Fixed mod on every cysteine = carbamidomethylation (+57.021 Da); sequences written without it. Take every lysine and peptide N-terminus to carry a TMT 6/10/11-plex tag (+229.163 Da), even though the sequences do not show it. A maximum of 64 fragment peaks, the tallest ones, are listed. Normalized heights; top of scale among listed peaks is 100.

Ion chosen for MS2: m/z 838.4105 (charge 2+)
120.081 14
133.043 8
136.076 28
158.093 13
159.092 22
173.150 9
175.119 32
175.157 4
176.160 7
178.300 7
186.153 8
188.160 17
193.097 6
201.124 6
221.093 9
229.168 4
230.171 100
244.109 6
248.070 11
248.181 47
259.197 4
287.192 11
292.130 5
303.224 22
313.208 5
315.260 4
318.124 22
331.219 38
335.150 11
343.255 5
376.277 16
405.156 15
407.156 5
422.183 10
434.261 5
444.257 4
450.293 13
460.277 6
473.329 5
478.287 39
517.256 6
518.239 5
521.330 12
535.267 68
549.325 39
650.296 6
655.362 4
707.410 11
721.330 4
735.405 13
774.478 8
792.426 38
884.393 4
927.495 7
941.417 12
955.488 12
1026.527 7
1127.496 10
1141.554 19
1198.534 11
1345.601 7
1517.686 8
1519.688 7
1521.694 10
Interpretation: TFAWGYADLSCR (0.99)
Modifications: only the fixed ones
Molecular formula: C73[13C]4H111N18[15N]O21S
Calculated mass: 1674.8027 Da
Precursor error: +2.2 ppm
Bonds covered: 11 of 11
Source protein: WD repeat and FYVE domain-containing protein 3 (Wdfy3, Q6VNB8)
Position in protein: 3031-3042
Residues whose order the peaks leave open: none
Explained peaks:
120.081 14 imm. F
133.043 8 imm. C(cam)
136.076 28 imm. Y
158.093 13 y1-NH3
159.092 22 imm. W
173.150 9 n/a
175.119 32 y1
175.157 4 n/a
176.160 7 n/a
178.300 7 n/a
186.153 8 n/a
188.160 17 n/a
193.097 6 int GY-CO
201.124 6 int LS
221.093 9 int GY
229.168 4 n/a
230.171 100 whole tag
244.109 6 int WG
248.070 11 int SC
248.181 47 n/a
259.197 4 n/a
287.192 11 n/a
292.130 5 int GYA
303.224 22 a1
313.208 5 n/a
315.260 4 n/a
318.124 22 y2-NH3
331.219 38 b1
335.150 11 y2
343.255 5 n/a
376.277 16 n/a
405.156 15 y3-NH3
407.156 5 int GYAD
422.183 10 y3
434.261 5 n/a
444.257 4 n/a
450.293 13 a2
460.277 6 b2-H2O
473.329 5 n/a
478.287 39 b2
517.256 6 y4-H2O
518.239 5 y4-NH3
521.330 12 a3
535.267 68 y4
549.325 39 b3
650.296 6 y5
655.362 4 n/a
707.410 11 a4
721.330 4 y6
735.405 13 b4
774.478 8 n/a
792.426 38 b5
884.393 4 y7
927.495 7 a6
941.417 12 y8
955.488 12 b6
1026.527 7 b7
1127.496 10 y9
1141.554 19 b8
1198.534 11 y10
1345.601 7 y11
1517.686 8 n/a
1519.688 7 n/a
1521.694 10 n/a

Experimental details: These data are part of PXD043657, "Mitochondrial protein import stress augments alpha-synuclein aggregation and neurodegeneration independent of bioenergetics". This one is from Mus musculus. Conditions of this sample: material: spinal cord, Triton X-100 insoluble fraction; extract: 0.5% Triton X-100 insoluble fraction. Protein cleavage by trypsin. The experiment used Orbitrap Fusion Lumos as its mass spectrometer.